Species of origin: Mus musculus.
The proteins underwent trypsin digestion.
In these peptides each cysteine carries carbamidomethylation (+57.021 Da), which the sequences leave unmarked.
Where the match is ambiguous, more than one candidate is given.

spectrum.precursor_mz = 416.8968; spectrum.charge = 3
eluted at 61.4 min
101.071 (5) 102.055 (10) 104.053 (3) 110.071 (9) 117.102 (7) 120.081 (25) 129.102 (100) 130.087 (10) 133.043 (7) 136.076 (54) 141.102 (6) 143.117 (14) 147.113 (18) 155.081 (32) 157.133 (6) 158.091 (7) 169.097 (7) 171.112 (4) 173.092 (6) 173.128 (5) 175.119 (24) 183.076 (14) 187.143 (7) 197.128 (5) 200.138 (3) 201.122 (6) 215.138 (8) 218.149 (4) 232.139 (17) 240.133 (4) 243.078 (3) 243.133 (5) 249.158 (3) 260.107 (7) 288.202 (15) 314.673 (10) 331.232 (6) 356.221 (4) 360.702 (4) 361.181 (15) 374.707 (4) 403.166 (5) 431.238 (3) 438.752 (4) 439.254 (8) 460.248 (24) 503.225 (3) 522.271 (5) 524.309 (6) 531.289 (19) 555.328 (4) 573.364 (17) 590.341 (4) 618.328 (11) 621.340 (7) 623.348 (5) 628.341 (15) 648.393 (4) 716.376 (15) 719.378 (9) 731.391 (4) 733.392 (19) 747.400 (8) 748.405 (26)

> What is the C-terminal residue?
Residue: arginine (R).

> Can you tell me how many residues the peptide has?
It contains 11 residues.

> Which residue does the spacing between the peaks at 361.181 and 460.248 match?
Subtraction gives 99.067, which matches the residue mass of valine (V) (99.068).

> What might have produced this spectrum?
MKVVYPAVEGR
Probability correct: 98%
Runners-up: -

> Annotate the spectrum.
102.055	Imm-E
104.053	Imm-M
136.076	Imm-Y
158.091	y1-NH3
175.119	y1
232.139	y2
314.673	y6^2
361.181	y3
460.248	y4
531.289	y5
621.340	b5
628.341	y6